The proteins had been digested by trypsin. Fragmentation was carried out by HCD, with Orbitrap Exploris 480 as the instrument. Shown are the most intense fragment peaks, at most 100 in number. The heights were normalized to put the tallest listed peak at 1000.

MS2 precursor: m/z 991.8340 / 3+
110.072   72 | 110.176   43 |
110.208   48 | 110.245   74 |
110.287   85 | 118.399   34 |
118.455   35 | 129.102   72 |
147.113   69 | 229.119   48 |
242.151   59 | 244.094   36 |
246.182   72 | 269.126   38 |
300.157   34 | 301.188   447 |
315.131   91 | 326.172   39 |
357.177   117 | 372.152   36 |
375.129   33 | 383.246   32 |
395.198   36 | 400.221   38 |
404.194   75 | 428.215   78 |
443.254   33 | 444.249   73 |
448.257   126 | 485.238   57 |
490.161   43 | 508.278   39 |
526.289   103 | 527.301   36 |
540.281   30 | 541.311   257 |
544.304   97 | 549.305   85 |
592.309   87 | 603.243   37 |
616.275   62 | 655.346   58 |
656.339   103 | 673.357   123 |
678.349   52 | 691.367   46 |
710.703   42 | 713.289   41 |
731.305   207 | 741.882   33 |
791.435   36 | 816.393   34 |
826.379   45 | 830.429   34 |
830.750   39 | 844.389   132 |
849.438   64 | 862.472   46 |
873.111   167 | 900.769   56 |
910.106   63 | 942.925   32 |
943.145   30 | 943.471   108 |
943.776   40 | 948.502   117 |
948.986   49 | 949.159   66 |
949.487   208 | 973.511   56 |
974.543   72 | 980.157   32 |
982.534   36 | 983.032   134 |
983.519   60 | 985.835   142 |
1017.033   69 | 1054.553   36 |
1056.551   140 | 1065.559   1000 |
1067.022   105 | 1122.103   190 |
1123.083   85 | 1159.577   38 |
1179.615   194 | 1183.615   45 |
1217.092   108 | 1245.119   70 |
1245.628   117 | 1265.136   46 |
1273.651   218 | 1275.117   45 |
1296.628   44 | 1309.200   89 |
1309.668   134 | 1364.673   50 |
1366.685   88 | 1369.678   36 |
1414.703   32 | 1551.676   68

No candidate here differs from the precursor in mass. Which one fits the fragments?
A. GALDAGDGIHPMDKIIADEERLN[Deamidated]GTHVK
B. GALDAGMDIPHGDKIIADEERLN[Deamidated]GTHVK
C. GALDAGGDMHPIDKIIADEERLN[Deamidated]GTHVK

B - GALDAGMDIPHGDKIIADEERLN[Deamidated]GTHVK. The number of matched b and y ions is 21 for A, 29 for B and 21 for C.

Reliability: secure
Assignments: 110.072 -> Imm-H | 129.102 -> y1-H2O+ | 147.113 -> y1+ | 229.119 -> LD internal | 242.151 -> b3+ | 244.094 -> DAG internal | 246.182 -> y2+ | 300.157 -> ALD internal | 326.172 -> DIP internal | 357.177 -> b4+ | 383.246 -> y3+ | 400.221 -> a5+ | 428.215 -> b5+ | 485.238 -> b6+ | 541.311 -> y5+ | 592.309 -> y10++ | 616.275 -> b7+ | 656.339 -> y6+ | 713.289 -> b8-H2O+ | 731.305 -> b8+ | 741.882 -> y13++ | 816.393 -> a9+ | 826.379 -> b9-H2O+ | 844.389 -> b9+ | 862.472 -> y15++ | 948.502 -> y17++ | 985.835 -> precursor-H2O+++ | 1017.033 -> y18++ | 1054.553 -> y9+ | 1056.551 -> y19-H2O++ | 1065.559 -> y19++ | 1122.103 -> y20++ | 1159.577 -> b22++ | 1179.615 -> y21++ | 1183.615 -> y10+ | 1217.092 -> b23++ | 1245.119 -> y22++ | 1245.628 -> y22++ iso1 | 1265.136 -> y23-NH3++ | 1273.651 -> y23++ | 1364.673 -> b26++ | 1366.685 -> y25++ | 1369.678 -> y12+ | 1414.703 -> y26-NH3++